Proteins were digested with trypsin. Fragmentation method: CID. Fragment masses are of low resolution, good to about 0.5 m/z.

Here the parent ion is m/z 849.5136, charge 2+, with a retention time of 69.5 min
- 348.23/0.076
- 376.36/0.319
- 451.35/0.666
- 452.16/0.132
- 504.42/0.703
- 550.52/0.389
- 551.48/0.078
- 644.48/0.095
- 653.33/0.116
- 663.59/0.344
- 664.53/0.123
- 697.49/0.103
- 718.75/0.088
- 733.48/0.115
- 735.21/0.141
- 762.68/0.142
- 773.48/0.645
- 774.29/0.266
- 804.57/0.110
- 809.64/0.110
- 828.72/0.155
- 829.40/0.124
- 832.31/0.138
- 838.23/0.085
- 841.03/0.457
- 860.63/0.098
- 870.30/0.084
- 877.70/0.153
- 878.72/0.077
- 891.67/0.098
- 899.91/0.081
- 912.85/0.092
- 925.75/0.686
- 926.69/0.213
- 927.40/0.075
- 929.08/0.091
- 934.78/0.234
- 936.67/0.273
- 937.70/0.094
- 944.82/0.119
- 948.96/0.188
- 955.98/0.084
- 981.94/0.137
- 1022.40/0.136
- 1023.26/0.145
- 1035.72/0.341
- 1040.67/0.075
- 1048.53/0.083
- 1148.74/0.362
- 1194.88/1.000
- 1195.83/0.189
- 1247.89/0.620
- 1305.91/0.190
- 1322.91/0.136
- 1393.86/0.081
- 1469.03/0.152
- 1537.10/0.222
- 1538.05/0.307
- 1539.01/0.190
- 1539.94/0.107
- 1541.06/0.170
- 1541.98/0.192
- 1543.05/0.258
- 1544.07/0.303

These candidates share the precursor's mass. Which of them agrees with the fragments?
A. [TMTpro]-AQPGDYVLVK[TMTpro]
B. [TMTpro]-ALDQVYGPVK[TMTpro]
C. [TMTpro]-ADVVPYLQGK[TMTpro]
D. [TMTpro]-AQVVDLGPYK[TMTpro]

The answer is A, [TMTpro]-AQPGDYVLVK[TMTpro].

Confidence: 99%
Annotation:
mz,ion
348.23,a1
376.36,b1
451.35,y1
452.16,y1 isotope
504.42,b2
550.52,y2
551.48,y2 isotope
663.59,y3
664.53,y3 isotope
762.68,y4
773.48,b5
774.29,b5 isotope
925.75,y5
926.69,y5 isotope
936.67,b6
937.70,b6 isotope
1035.72,b7
1040.67,y6
1148.74,b8
1194.88,y8
1195.83,y8 isotope
1247.89,b9
1322.91,y9